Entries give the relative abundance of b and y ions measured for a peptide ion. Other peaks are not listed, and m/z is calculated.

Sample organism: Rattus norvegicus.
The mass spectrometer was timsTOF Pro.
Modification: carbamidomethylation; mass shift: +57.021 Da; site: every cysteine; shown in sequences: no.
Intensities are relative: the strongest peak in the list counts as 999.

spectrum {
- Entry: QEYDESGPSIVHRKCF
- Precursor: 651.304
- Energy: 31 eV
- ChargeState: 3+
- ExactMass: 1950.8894
m/z,Int.,Ion
258.108,999,b2
421.172,966,b3
572.308,988,y9 2+
600.819,417,y10 2+
644.335,702,y11 2+
665.241,472,b5
708.856,922,y12 2+
747.372,417,y5
766.370,472,y13 2+
809.295,549,b7
846.440,746,y6
847.901,702,y14 2+
912.423,845,y15 2+
959.524,900,y7
1287.663,724,y11
}

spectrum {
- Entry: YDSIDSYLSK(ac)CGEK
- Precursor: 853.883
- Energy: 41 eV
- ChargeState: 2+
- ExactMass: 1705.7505
m/z,Int.,Ion
279.098,358,b2
333.177,264,y3
366.130,454,b3
479.214,204,b4
493.208,574,y4
594.241,479,b5
663.313,426,y5
681.273,141,b6
750.345,999,y6
844.336,288,b7
863.429,673,y7
957.420,207,b8
1026.492,210,y8
1044.452,96,b9
1113.525,267,y9
1214.558,84,b10
1228.551,375,y10
1341.635,66,y11
1374.588,81,b11
1428.667,32,y12
1543.694,59,y13
1560.652,76,b13
}

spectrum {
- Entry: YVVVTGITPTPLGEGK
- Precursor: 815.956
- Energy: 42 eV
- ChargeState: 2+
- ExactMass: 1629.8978
m/z,Int.,Ion
204.134,95,y2
263.139,455,b2
333.177,108,y3
362.207,999,b3
390.198,145,y4
461.276,314,b4
503.282,81,y5
562.324,484,b5
600.335,465,y6
619.345,232,b6
701.383,139,y7
732.429,242,b7
798.436,838,y8
833.477,248,b8
899.483,825,y9
930.529,77,b9
1012.567,211,y10
1031.577,124,b10
1069.589,345,y11
1170.636,366,y12
1241.714,60,b12
1269.705,172,y13
1368.773,43,y14
1467.842,77,y15
1484.800,103,b15
}

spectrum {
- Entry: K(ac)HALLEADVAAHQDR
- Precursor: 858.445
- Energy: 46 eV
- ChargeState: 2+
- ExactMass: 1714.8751
m/z,Int.,Ion
290.146,484,y2
308.172,926,b2
379.209,999,b3
418.204,338,y3
492.293,488,b4
555.263,150,y4
605.377,862,b5
626.300,520,y5
697.338,679,y6
734.420,630,b6
796.406,242,y7
805.457,265,b7
911.433,392,y8
920.484,579,b8
982.470,228,y9
1019.552,201,b9
1090.589,46,b10
1111.513,351,y10
1161.626,50,b11
1224.597,401,y11
1337.681,260,y12
1408.718,164,y13
1426.744,91,b13
1541.771,59,b14
}

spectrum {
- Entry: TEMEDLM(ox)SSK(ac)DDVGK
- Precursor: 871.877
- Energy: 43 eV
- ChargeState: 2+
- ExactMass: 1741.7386
m/z,Int.,Ion
231.098,999,b2
303.203,397,y3
362.138,527,b3
418.230,540,y4
491.181,540,b4
533.257,616,y5
606.208,671,b5
703.362,479,y6
719.292,581,b6
790.394,465,y7
866.327,294,b7
877.426,417,y8
953.359,164,b8
1024.462,465,y9
1040.391,335,b9
1137.546,287,y10
1210.497,322,b10
1252.573,130,y11
1325.524,308,b11
1381.615,150,y12
1440.551,89,b12
1512.656,383,y13
}